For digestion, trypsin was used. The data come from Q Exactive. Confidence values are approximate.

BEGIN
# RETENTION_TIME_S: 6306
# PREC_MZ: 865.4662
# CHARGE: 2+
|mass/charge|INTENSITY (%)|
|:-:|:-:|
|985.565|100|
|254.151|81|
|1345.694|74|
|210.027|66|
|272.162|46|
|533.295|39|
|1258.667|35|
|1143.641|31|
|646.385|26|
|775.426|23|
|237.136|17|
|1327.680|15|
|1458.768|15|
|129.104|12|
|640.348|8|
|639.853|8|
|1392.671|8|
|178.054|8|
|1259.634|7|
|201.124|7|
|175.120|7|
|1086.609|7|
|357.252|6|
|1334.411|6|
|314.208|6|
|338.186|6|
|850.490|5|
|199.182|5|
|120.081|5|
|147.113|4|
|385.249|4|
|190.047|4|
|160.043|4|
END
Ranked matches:
1. ASLLSDGTPIEIGSIEK | firm
PTMs: none; Elemental formula: C75H128N18O28; Precursor error: +1.9 ppm; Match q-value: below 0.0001; Precursor neutral mass: 1728.918 Da
Fragment matches:
| m/z | ion |
|---|---|
| 147.113 | y1 |
| 533.295 | y5 |
| 646.385 | y6 |
| 775.426 | y7 |
| 985.565 | y9 |
| 1086.609 | y10 |
| 1143.641 | y11 |
| 1258.667 | y12 |
| 1345.694 | y13 |
| 1458.768 | y14 |
| 272.162 | b3 |
| 385.249 | b4 |
| 129.104 | y1-H2O |
| 1327.680 | y13-H2O |
| 254.151 | b3-H2O |
| 357.252 | a4 |
| 201.124 | internal SL |
| 314.208 | internal SLL |